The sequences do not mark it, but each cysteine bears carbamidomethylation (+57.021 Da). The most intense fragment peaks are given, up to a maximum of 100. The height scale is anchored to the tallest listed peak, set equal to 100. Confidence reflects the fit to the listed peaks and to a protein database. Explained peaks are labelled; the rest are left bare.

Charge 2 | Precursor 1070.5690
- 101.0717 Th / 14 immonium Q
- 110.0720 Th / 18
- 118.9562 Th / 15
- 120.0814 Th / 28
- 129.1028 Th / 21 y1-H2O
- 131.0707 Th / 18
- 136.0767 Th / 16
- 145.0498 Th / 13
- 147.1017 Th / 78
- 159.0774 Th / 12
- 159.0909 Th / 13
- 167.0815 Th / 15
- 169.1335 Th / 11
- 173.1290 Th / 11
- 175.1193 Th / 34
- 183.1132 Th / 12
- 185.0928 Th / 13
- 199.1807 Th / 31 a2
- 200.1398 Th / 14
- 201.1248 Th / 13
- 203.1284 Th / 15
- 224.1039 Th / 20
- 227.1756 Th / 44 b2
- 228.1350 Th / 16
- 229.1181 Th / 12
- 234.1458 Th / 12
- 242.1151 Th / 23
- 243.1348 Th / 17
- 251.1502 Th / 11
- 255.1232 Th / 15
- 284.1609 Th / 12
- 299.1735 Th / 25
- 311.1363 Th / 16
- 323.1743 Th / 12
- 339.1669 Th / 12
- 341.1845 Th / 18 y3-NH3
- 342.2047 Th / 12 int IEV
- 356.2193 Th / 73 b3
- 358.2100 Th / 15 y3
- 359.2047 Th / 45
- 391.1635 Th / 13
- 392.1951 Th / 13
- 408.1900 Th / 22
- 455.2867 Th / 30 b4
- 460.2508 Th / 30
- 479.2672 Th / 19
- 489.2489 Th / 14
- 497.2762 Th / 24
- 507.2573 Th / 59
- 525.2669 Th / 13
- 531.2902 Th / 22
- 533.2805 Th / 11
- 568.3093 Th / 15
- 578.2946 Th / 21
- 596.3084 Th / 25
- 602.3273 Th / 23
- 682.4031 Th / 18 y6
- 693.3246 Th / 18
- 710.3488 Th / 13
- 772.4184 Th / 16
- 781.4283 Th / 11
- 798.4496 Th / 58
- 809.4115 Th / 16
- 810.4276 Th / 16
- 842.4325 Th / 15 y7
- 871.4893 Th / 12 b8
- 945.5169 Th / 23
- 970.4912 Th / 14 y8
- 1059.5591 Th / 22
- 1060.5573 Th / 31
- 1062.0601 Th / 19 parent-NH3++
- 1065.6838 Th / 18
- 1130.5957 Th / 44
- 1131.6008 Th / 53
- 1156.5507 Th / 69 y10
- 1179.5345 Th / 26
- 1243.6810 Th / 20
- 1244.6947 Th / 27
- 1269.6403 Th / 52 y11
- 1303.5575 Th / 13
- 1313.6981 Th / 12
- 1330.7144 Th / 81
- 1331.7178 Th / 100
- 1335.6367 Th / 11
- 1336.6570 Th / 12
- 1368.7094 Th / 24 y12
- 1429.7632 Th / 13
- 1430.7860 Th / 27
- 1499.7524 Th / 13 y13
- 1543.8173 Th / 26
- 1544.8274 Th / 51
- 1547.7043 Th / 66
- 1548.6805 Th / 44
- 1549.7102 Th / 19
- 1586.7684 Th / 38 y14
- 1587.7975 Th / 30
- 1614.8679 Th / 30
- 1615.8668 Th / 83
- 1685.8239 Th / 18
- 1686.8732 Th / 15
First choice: IIEVVSMVLGEQCPARPNK (0.99)
Modified residues: only the fixed ones; Intensity explained: 21%; Bonds covered: 12 of 18; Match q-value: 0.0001; Protein's organism: Chlamydomonas reinhardtii; Precursor neutral mass: 2139.123 Da; Order taken from the database: G10-E11, P14-R16, P17-K19
Likely also present: PSGPSVANVSLANFPVAATPSR, 2+, precursor 1070.06. Ions: y1 175.1193, b2 185.0928, b3 242.1151, b4 339.1669, y3 359.2047, y4 460.2508, b6 525.2669, y5 531.2902, b7 596.3084, y6 602.3273, b8 710.3488, y8 798.4496, b9 809.4115, y9 945.5169, y10 1059.5591, y11 1130.5957, y12 1243.6810, y13 1330.7144, y15 1543.8173, y16 1614.8679

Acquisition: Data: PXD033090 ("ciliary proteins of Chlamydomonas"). Organism of origin: Chlamydomonas reinhardtii. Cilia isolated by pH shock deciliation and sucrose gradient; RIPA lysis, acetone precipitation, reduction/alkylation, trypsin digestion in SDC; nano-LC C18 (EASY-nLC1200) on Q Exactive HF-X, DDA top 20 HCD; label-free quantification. The sample: strain: 21gr (CC-1690, mt+); genotype: wild type; material: cilia. The sample was digested using trypsin. Method used for fragmentation: HCD.